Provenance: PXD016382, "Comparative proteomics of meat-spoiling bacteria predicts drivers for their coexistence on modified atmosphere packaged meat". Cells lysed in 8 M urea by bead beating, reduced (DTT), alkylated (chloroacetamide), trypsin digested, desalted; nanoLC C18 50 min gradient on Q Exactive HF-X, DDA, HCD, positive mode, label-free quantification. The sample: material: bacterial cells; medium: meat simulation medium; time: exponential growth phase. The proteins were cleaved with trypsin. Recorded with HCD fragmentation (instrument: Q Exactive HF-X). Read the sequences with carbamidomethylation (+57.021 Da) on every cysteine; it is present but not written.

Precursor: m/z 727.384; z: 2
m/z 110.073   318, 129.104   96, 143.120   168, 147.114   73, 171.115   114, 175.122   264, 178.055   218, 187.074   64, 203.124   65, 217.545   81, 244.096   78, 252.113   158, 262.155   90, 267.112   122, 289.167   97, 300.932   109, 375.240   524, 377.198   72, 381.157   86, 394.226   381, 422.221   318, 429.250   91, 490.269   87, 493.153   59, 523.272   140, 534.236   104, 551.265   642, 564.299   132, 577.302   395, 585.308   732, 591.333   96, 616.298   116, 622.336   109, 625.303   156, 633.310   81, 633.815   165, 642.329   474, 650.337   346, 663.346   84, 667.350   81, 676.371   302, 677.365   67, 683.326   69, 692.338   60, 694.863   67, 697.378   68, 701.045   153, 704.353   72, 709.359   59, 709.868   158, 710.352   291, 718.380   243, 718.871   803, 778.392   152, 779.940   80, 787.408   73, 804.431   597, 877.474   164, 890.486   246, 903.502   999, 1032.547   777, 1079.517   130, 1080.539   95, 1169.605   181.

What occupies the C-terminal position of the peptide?
R (arginine).

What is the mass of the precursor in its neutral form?
The value is 1452.753 Da, the product of (m/z − 1.00728) and 2.

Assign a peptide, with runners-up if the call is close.
#1 GLNHEVQVSDLSR	secure

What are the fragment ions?
H immonium = 110.073 | a2 = 143.120 | b2 = 171.115 | y1 = 175.122 | int. NH = 252.113 | y2 = 262.155 | int. HE = 267.112 | y3 = 375.240 | int. NHE = 381.157 | a4 = 394.226 | b4 = 422.221 | y4 = 490.269 | a5 = 523.272 | b5-NH3 = 534.236 | b5 = 551.265 | y5 = 577.302 | y10++ = 585.308 | a6 = 622.336 | b6-NH3 = 633.310 | y11-NH3++ = 633.815 | y11++ = 642.329 | b6 = 650.337 | y6 = 676.371 | parent-H2O++ = 718.380 | parent-NH3++ = 718.871 | b7 = 778.392 | y7-NH3 = 787.408 | y7 = 804.431 | y8 = 903.502 | y9 = 1032.547 | b10 = 1079.517 | y10 = 1169.605